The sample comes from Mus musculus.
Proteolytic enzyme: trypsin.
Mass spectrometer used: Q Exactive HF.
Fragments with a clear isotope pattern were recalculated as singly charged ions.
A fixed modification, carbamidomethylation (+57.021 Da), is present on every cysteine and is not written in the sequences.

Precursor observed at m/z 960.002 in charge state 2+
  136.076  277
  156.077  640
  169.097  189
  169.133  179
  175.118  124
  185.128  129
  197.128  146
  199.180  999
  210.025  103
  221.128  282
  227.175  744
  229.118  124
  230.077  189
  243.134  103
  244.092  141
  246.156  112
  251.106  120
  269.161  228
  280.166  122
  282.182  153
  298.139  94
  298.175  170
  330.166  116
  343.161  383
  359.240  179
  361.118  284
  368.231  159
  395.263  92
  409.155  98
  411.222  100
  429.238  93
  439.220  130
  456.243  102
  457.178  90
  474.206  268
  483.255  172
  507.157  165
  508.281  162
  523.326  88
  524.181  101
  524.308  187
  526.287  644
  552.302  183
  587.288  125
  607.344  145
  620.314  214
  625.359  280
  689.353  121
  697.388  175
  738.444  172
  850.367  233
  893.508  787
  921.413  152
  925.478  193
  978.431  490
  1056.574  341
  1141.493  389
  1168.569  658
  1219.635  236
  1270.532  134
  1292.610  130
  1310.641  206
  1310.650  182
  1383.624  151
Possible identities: {"IIIDNMYYPVTLDVLH": "99%"}
PTMs: none; Molecular formula: C90H139N19O25S; Calculated mass: 1917.9910 Da; Intensity explained: 50%; Bonds covered: 9 of 15; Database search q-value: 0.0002; Source protein: Polypyrimidine tract-binding protein 2 (Ptbp2, Q91Z31); Protein positions: 183-198; Taxon: Mus musculus; Observed mass: 1917.989 Da; Termini: one end was not made by the enzyme
Annotated peaks: 136.076 Imm-Y, 156.077 y1, 199.180 a2, 227.175 b2, 269.161 y2, 280.166 internal PVT-18, 298.175 internal PVT, 330.166 internal TLD, 343.161 internal IDN, 361.118 internal DNM, 368.231 y3, 409.155 internal NMY, 429.238 internal VTLD, 456.243 internal IIDN, 483.255 y4, 524.181 internal DNMY, 526.287 internal PVTLD, 552.302 b5-17, 625.359 internal PVTLDV, 697.388 y6, 893.508 y8, 1056.574 y9, 1219.635 y10